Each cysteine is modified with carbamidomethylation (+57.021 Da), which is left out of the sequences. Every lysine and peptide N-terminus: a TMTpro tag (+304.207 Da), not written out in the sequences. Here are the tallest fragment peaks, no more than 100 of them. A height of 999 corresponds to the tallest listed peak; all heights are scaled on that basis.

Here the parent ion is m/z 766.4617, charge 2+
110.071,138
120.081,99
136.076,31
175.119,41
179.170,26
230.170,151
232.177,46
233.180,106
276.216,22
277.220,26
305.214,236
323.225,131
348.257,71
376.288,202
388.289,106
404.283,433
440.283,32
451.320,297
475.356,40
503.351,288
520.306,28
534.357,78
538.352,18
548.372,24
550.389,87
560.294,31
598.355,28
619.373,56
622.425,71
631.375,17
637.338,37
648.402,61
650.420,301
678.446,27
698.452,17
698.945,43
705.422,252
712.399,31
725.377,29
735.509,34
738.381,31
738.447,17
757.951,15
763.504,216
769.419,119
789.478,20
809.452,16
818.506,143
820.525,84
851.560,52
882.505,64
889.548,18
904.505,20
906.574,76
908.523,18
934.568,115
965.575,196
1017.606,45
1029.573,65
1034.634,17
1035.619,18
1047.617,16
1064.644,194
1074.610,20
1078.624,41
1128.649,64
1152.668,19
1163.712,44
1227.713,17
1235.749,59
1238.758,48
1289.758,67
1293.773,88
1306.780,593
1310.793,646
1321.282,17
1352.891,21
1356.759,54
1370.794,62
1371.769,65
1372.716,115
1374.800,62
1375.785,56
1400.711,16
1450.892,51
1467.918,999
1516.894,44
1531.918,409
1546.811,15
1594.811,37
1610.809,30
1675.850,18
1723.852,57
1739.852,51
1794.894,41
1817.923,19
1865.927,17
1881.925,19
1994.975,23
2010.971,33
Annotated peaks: 120.081 Imm-F, 305.214 cleaved tag, 376.288 a(1)+, 404.283 b(1)+, 451.320 y(1)+, 475.356 a(2)+, 503.351 b(2)+, 534.357 y(2)-CH4SO+, 598.355 y(2)+, 622.425 a(3)+, 648.402 y(3)-CH4SO+, 650.420 b(3)+, 705.422 y(4)-CH4SO+, 712.399 y(3)+, 735.509 a(4)+, 757.951 prec-NH3++, 763.504 b(4)+, 769.419 y(4)+, 818.506 y(5)-CH4SO+, 820.525 b(5)+, 882.505 y(5)+, 906.574 a(6)+, 934.568 b(6)+, 965.575 y(6)-CH4SO+, 1017.606 b(7)-CH4SO+, 1029.573 y(6)+, 1064.644 y(7)-CH4SO+, 1128.649 y(7)+, 1531.918 prec+
Proposed peptide: VVFLGNM[Oxidation]K, 99%
PTMs: oxidation on M7
Formula: C58[13C]14H120N12[15N]4O17S
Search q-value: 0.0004
Precursor neutral mass: 1530.909 Da
Order taken from the database: none

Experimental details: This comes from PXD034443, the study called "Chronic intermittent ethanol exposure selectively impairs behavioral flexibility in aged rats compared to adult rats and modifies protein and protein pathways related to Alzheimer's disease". The origin of the sample is Rattus norvegicus. Sample details: material: hippocampus; time: aged (70 weeks old at start); tmt mix: ethanol gavage and water gavage rats; fraction: 1. The peptides come from proteins digested with trypsin. Source instrument: Q Exactive HF.